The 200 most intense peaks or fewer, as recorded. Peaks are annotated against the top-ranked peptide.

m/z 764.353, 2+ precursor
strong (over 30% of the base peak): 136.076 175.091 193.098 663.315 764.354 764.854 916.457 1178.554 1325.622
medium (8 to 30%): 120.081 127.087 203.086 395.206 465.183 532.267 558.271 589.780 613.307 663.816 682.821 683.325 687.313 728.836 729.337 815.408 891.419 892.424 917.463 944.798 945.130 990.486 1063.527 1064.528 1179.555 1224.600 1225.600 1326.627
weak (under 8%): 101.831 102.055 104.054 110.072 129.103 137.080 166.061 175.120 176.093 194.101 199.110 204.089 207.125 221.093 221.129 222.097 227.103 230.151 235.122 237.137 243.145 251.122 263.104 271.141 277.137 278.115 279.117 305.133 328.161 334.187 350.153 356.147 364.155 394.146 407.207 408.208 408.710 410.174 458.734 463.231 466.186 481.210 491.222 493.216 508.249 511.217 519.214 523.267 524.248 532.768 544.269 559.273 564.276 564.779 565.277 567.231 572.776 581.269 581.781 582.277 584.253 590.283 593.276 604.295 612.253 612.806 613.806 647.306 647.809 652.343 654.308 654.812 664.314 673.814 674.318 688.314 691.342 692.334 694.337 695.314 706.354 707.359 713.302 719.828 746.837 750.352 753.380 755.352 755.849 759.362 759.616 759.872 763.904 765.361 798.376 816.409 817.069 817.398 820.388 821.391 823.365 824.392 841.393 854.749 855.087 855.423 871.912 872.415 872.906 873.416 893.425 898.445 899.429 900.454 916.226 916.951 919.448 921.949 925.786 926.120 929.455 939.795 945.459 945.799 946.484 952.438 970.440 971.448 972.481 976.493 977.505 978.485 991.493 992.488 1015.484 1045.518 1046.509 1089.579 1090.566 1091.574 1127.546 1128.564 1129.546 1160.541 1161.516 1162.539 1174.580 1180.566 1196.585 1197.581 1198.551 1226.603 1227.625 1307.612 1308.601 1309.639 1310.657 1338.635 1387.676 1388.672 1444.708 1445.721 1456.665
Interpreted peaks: 395.206 [y3+], 558.271 [y4+], 687.313 [y5+], 815.408 [y6+], 408.208 [y6++], 916.457 [y7+], 458.734 [y7++], 1063.527 [y8+], 532.267 [y8++], 1178.554 [y9+], 589.780 [y9++], 1325.622 [y10+], 663.315 [y10++], 1456.665 [y11+], 728.836 [y11++], 203.086 [b2+], 350.153 [b3+], 465.183 [b4+], 612.253 [b5+], 713.302 [b6+], 841.393 [b7+], 970.440 [b8+], 673.814 [b11++], 798.376 [y6-NH3+], 898.445 [y7-H2O+], 899.429 [y7-NH3+], 1045.518 [y8-H2O+], 1046.509 [y8-NH3+], 523.267 [y8-H2O++], 1160.541 [y9-H2O+], 581.269 [y9-NH3++], 1307.612 [y10-H2O+], 654.308 [y10-H2O++], 719.828 [y11-H2O++], 175.091 [a2+], 584.253 [a5+], 755.352 [parent-H2O++], 764.354 [parent++], 230.151 [internal TK], 251.122 [internal MF-CO], 263.104 [internal FD], 279.117 [internal MF], 364.155 [internal DFT], 394.146 [internal MFD], 410.174 [internal FDF], 511.217 [internal FDFT], 102.055 [imm E], 104.054 [imm M], 120.081 [imm F], 136.076 [imm Y], 137.080 [imm Y iso1], 176.093 [a2+ iso1], 204.089 [b2+ iso1], 408.710 [y6++ iso1], 466.186 [b4+ iso1], 532.768 [y8++ iso1], 559.273 [y4+ iso1], 590.283 [y9++ iso1], 654.812 [y10-H2O++ iso1], 663.816 [y10++ iso1], 664.314 [y10++ iso2], 674.318 [b11++ iso1], 688.314 [y5+ iso1], 729.337 [y11++ iso1], 755.849 [parent-H2O++ iso1], 764.854 [parent++ iso1], 765.361 [parent++ iso2], 816.409 [y6+ iso1], 917.463 [y7+ iso1], 971.448 [b8+ iso1], 1064.528 [y8+ iso1], 1179.555 [y9+ iso1], 1180.566 [y9+ iso2], 1326.627 [y10+ iso1]
Proposed sequence: AMFDFTKEYGRY (99%)
Modifications: none; Monoisotopic mass: 1526.6864 Da; Matched intensity: 63%; Bond coverage: 10 of 11; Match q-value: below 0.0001; Species: Acididesulfobacillus acetoxydans; Order not shown by the fragments: G10-R11
Probable co-eluting peptide: GYGGGVIGRYTDLPEEYPHVAEFHTMR [z=4] - 175.120 [y1+], 221.093 [b2+], 278.115 [b3+], 407.207 [y3+], 544.269 [y4+], 691.342 [y5+], 891.419 [y7+], 990.486 [y8+], 1127.546 [y9+], 1224.600 [y10+]

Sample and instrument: The biological source of the sample is Acididesulfobacillus acetoxydans. The proteins were cleaved with trypsin. MS2 spectra: HCD, acquired on Orbitrap Exploris 480.